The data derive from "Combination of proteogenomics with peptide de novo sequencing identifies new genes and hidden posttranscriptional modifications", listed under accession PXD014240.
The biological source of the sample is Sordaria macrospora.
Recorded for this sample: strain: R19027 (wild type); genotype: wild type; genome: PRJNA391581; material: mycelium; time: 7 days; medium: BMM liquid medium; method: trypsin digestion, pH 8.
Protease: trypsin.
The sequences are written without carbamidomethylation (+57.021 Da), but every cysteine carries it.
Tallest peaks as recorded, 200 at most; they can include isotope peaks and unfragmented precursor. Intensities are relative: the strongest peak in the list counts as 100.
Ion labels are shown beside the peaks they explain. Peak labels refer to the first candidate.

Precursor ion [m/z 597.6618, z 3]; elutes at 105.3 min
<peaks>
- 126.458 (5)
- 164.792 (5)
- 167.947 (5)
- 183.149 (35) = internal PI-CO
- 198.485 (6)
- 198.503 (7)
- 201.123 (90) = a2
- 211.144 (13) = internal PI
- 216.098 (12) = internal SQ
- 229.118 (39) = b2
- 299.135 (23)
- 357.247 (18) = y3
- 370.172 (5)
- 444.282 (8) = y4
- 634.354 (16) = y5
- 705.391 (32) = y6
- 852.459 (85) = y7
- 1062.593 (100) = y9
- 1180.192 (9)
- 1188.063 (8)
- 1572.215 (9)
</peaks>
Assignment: DLISQTAPIFAW(+3.99)SPLK
Probability correct: 0.40
Other candidates: something unlisted (0.60)